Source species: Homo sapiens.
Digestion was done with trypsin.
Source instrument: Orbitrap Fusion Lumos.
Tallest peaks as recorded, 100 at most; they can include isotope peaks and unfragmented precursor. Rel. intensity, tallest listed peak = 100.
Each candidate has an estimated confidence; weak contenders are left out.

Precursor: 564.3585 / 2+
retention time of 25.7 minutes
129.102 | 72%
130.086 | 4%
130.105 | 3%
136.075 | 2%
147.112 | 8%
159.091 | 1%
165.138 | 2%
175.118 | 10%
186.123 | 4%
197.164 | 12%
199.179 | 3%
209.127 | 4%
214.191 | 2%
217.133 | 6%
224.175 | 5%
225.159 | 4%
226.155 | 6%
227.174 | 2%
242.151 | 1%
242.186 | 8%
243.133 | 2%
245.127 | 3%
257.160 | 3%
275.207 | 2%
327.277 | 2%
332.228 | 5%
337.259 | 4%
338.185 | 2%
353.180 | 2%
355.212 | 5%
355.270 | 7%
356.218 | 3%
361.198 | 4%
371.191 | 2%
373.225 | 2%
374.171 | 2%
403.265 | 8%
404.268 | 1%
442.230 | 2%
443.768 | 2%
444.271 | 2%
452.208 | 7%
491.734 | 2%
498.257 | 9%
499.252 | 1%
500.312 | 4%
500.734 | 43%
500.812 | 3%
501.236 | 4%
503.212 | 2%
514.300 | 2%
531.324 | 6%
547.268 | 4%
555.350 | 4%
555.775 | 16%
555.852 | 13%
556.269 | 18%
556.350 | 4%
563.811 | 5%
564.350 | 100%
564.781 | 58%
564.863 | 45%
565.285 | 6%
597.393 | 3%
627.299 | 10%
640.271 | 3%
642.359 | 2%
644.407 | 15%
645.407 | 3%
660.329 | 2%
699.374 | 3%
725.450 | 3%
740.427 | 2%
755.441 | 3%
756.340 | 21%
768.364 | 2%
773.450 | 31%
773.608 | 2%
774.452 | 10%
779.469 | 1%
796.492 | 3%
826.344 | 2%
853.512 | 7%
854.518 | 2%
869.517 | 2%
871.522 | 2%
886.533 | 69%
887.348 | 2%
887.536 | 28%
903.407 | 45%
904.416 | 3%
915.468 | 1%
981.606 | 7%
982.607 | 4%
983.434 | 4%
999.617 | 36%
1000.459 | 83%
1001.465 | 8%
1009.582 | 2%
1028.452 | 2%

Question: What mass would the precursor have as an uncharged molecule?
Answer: Result 1126.702 Da; calc: (m/z − 1.00728) × 2.

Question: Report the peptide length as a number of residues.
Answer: Its length is 10 residues.

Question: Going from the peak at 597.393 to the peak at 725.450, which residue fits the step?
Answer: With a residue mass of 128.059, glutamine (Q) matches the gap of 128.057.

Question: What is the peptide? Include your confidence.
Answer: KLIELQAGKK
Confidence: very high, 99%
Alternatives: n/a

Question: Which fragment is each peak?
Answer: y1-H2O = 129.102; y8 = 886.533; y9 = 999.617; y7 = 773.450; y8 iso1 = 887.536; y6 = 644.407; p-NH3^2+ = 555.852; y7 iso1 = 774.452; b2 = 242.186; y1 = 147.112; y4 = 403.265; b3 = 355.270; b9 = 981.606; b8 = 853.512; y5 = 531.324; y3 = 332.228; b2-H2O = 224.175; y9^2+ = 500.312; p-NH3^2+ iso1 = 556.350; y1-NH3 = 130.086; b2-NH3 = 225.159; b3-H2O = 337.259; b9 iso1 = 982.607; p-H2O^2+ = 555.350; y6 iso1 = 645.407; internal-LIE = 356.218; internal-AGK = 257.160; y1-H2O iso1 = 130.105; y9^2+ iso1 = 500.812; b7 = 796.492; b5 = 597.393; y7-H2O = 755.441; b6 = 725.450; y5-NH3 = 514.300; y2 = 275.207; y8^2+ = 443.768; a2 = 214.191; a3 = 327.277; b8 iso1 = 854.518; internal-ELQA = 442.230; y8^2+ iso1 = 444.271; internal-ELQ-H2O = 353.180; internal-ELQ = 371.191; y4 iso1 = 404.268; b7-NH3 = 779.469
Likely also present: KPFEEHWR (2+), giving y1 = 175.118; b2 = 226.155; y2 = 361.198; b3 = 373.225; y3 = 498.257; y4 = 627.299; y5 = 756.340; b6 = 768.364; y6 = 903.407; y7 = 1000.459